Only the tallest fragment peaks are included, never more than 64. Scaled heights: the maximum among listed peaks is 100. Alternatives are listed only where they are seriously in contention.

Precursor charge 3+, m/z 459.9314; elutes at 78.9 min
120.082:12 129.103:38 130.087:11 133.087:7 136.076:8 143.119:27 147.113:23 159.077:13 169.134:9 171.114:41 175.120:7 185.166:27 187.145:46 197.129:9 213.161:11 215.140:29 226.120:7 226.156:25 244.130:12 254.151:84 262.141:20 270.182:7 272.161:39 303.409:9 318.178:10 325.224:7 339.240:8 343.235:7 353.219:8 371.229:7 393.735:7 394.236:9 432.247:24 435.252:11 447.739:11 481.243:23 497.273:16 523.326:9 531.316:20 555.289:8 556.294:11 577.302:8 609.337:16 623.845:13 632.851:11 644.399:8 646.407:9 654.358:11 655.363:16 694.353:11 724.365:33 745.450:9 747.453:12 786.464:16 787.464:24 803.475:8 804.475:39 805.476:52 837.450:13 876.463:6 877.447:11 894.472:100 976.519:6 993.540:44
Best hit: IGTLVGIDKYGNK
Reliability: 0.99
PTMs: none; Cleavages seen: 11 of 12; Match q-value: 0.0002; Source protein: NADH dehydrogenase [ubiquinone] 1 alpha subcomplex subunit 12 (ND-B17.2, Q9VQD7); Residues: 38-50; Residues whose order the peaks leave open: G11-N12
Fragment matches: 147.11 -> y1; 318.18 -> y3; 481.24 -> y4; 609.34 -> y5; 724.37 -> y6; 837.45 -> y7; 894.47 -> y8; 447.74 -> y8++; 993.54 -> y9; 497.27 -> y9++; 632.85 -> y12++; 171.11 -> b2; 272.16 -> b3; 129.10 -> y1-H2O; 130.09 -> y1-NH3; 244.13 -> y2-NH3; 876.46 -> y8-H2O; 877.45 -> y8-NH3; 976.52 -> y9-NH3; 623.85 -> y12-H2O++; 254.15 -> b3-H2O; 523.33 -> b6-H2O; 143.12 -> a2; 159.08 -> int(GT); 185.17 -> int(LV-CO); 187.15 -> int(TL-CO); 197.13 -> int(TL-H2O); 213.16 -> int(LV); 215.14 -> int(TL); 270.18 -> int(LVG); 371.23 -> int(GTLV); 136.08 -> imm. Y

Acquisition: This one is from Drosophila melanogaster. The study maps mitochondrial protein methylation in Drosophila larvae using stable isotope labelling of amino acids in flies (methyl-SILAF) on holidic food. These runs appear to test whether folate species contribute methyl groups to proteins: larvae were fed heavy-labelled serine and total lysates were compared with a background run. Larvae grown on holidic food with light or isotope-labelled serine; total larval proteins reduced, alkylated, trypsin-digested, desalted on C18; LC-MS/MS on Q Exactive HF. The digestion used trypsin. Precursors were fragmented using HCD.